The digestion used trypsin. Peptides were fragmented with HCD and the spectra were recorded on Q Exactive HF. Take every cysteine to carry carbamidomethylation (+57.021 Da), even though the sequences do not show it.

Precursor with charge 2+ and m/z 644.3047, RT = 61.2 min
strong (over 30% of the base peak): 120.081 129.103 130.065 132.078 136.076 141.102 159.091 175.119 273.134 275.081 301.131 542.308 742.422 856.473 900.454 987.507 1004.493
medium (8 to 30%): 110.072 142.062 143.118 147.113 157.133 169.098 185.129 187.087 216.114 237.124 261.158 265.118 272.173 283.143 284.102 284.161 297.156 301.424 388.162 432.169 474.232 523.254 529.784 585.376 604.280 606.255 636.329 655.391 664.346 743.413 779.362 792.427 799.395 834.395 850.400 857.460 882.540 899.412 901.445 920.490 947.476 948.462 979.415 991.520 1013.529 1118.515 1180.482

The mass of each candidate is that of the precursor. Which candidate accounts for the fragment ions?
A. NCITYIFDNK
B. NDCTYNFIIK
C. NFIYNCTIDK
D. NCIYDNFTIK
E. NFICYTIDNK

Result: A, NCITYIFDNK.

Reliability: very strong
Interpreted peaks:
120.081: immonium F
129.103: y1-H2O
136.076: immonium Y
147.113: y1
261.158: y2
275.081: b2
388.162: b3
523.254: y4
636.329: y5
799.395: y6
900.454: y7
1013.529: y8